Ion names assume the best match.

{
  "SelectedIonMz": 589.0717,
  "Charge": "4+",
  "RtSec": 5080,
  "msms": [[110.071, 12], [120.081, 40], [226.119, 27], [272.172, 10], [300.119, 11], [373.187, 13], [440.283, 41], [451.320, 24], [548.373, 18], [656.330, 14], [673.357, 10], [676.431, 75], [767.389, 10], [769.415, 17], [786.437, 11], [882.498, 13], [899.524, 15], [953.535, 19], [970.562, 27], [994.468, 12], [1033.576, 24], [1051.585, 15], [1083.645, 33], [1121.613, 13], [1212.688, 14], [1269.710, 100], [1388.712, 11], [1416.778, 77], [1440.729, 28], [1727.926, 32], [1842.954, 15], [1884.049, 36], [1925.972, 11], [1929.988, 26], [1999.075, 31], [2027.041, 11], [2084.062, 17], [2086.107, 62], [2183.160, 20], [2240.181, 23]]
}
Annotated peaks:
ion	m/z
immonium F	120.081
y2	272.172
int PSD	300.119
y5-NH3	656.330
y5	673.357
y6-NH3	769.415
y6	786.437
y7-NH3	882.498
y7	899.524
y8-NH3	953.535
y8	970.562
y9	1083.645
y10	1212.688
y11	1269.710
y12	1416.778
Candidate sequences:
- (+304.21)-LGPSDYFGEIALLMNRPR - 0.99
Chemical formula: C100[13C]7H170N26[15N]2O29S
Explained intensity: 40%
Bond coverage: 9 of 17
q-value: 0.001

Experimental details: The sample analysed here came from Rattus norvegicus. The sample: material: hippocampus; time: young adult (8 weeks old at start); tmt mix: ethanol gavage and water gavage rats; fraction: 18. Enzyme used for proteolysis: trypsin. What were the spectra measured on? Q Exactive HF.